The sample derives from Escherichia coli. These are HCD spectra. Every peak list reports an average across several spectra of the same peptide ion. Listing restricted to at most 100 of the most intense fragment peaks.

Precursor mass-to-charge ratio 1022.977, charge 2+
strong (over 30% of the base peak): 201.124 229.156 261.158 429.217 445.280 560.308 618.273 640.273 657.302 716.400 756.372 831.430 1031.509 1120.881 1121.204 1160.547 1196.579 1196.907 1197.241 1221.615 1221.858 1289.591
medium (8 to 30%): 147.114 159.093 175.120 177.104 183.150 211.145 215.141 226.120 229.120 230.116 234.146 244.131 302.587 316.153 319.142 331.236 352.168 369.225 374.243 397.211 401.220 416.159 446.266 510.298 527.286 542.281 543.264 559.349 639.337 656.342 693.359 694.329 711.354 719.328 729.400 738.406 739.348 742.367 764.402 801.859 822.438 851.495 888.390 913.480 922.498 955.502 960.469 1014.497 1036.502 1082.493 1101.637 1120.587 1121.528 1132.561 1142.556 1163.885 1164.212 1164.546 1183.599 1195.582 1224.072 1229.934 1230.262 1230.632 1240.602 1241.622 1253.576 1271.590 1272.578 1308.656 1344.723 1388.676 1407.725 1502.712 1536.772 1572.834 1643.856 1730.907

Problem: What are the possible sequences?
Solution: {"E[Glu->pyro-Glu]LGFNNVEEAEDGVDALNK": "99%"}

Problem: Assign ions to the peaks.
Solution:
  147.11 y1
  244.13 y2-NH3
  261.16 y2
  319.14 int(GFN)
  374.24 y3
  401.22 a4
  429.22 b4
  445.28 y4
  543.26 b5
  560.31 y5
  640.27 b6-NH3
  657.30 b6
  716.40 y7
  739.35 b7-NH3
  756.37 b7
  831.43 y8
  960.47 y9
  1031.51 y10
  1142.56 y11-H2O
  1160.55 y11
  1271.59 y12-H2O
  1272.58 y12-NH3
  1289.59 y12
  1388.68 y13
  1502.71 y14